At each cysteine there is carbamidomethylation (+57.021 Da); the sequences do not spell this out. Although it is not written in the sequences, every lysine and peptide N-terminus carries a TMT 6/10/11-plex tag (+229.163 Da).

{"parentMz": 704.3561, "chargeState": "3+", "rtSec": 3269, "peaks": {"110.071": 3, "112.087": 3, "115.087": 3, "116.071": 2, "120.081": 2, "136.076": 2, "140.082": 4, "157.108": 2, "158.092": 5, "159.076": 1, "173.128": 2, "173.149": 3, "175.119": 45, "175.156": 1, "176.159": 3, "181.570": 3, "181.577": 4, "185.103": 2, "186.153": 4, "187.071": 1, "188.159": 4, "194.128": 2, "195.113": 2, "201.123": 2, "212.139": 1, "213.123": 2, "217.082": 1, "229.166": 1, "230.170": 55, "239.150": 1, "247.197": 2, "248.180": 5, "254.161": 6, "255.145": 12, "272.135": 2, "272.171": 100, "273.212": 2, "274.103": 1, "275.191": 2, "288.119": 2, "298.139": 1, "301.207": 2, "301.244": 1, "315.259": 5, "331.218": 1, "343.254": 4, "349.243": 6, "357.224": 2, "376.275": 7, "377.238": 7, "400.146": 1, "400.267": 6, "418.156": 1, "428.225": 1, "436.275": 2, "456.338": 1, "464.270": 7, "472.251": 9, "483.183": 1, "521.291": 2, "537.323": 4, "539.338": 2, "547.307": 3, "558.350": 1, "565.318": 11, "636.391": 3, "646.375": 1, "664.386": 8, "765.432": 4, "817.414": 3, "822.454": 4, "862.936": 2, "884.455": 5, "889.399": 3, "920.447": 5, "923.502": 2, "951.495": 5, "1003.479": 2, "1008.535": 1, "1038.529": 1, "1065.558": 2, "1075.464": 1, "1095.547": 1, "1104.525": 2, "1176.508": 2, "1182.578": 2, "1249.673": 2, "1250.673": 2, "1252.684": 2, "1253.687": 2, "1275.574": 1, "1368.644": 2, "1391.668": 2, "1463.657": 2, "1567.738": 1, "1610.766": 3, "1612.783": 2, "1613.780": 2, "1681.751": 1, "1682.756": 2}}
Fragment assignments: 175.119 y1 +R, 272.171 y2 +P, 377.238 b1 +F, 464.270 b2 +S, 565.318 b3 +T, 664.386 b4 +V, 765.432 b5 +T, 822.454 b6 +G, 951.495 b7 +E, 1038.529 b8 +S, 1095.547 b9 +G, 1182.578 b10 +S, 1368.644 b12 +AD, 862.936 b15++ +TVR, 920.447 b16++ +D, 157.108 y1-H2O, 158.092 y1-NH3, 254.161 y2-H2O, 255.145 y2-NH3, 547.307 b3-H2O, 646.375 b4-H2O, 349.243 a1, 436.275 a2, 537.323 a3, 636.391 a4, 923.502 a7, 159.076 int(TG), 173.128 int(TV-CO), 187.071 int(GE), 201.123 int(TV), 217.082 int(ES), 272.135 int(RD), 274.103 int(GES), 288.119 int(TGE), 357.224 int(TVR), 472.251 int(DTVR), 112.087 R-NH3 immonium, 120.081 F immonium, 230.170 cleaved tag
Proposed peptides:
- FSTVTGESGSADTVRDPR	confident, 99%
PTMs: only the fixed ones | Monoisotopic mass: 2110.0494 Da | Mass error: -1.4 ppm | Intensity explained: 70% | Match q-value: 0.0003 | Residues whose order the peaks leave open: A11-D12, T13-R15

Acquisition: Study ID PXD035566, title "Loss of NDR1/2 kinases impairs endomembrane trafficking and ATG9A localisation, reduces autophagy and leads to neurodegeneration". Species: Mus musculus. Conditions of this sample: strain: C57BL/6J background; material: hippocampus; time: postnatal day 20; extract: total proteome (phospho-enrichment flow-through), high-pH reversed-phase fraction; tmt mix: 5 control and 5 Ndr1/2 double knockout hippocampi; fraction: high-pH fraction 4. Proteins were cut into peptides with trypsin. Instrument used: Orbitrap Eclipse. Fragmentation used: HCD.